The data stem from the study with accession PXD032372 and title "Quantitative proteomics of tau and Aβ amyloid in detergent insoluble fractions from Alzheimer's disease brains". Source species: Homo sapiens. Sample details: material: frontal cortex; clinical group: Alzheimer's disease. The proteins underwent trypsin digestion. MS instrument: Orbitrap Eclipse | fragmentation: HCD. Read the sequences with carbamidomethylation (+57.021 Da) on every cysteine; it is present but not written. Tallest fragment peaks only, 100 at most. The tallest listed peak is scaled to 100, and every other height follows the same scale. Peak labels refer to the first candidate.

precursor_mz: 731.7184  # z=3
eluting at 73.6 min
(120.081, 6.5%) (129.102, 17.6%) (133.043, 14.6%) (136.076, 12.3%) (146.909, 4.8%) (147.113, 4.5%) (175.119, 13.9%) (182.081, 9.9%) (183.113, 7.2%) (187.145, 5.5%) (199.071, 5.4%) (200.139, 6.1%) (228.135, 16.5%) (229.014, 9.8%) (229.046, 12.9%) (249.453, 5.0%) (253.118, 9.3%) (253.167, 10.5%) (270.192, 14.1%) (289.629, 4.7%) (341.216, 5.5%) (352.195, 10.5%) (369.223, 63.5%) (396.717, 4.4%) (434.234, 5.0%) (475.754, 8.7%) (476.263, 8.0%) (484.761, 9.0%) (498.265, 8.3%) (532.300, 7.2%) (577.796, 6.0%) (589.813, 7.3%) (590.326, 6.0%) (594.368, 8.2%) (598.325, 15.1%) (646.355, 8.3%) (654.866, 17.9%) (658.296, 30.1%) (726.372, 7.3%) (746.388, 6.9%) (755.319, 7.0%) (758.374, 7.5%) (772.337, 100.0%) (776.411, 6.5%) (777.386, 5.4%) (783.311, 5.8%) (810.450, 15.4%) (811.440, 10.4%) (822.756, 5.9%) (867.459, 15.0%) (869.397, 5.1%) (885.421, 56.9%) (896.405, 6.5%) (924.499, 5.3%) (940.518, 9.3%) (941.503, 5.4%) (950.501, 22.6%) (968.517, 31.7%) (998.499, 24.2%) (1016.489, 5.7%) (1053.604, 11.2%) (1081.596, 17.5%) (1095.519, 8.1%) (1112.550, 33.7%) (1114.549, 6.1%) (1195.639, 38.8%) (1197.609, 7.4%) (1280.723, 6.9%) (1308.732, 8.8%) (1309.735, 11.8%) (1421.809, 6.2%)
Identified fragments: C(cam) immonium 133.043 | y1 175.119 | int. LN-CO 200.139 | int. LN 228.135 | b2-NH3 253.167 | b2 270.192 | int. LNL 341.216 | y3-NH3 352.195 | y3 369.223 | b7-H2O++ 396.717 | b8++ 434.234 | b9-H2O++ 475.754 | b9++ 484.761 | y4 498.265 | b10-H2O++ 532.300 | b11-NH3++ 589.813 | b5 594.368 | b11++ 598.325 | b12-NH3++ 646.355 | b12++ 654.866 | y5 658.296 | y6-NH3 755.319 | y6 772.337 | b7 810.450 | b8 867.459 | y7 885.421 | a9 940.518 | b9-H2O 950.501 | b9 968.517 | y8 998.499 | a10 1053.604 | b10 1081.596 | y9-NH3 1095.519 | y9 1112.550 | b11 1195.639 | a12 1280.723 | b12 1308.732 | b12 13C 1309.735 | b13 1421.809
Matches:
1) IRPLNSEGTLNLLNCEPPR (99%)
Chemical formula: C93H157N29O30S
Theoretical neutral mass: 2192.1372 Da
Intensity explained: 75%
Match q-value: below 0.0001
Protein: Serine/threonine-protein kinase MRCK beta (CDC42BPB, Q9Y5S2)
Neutral mass: 2192.133 Da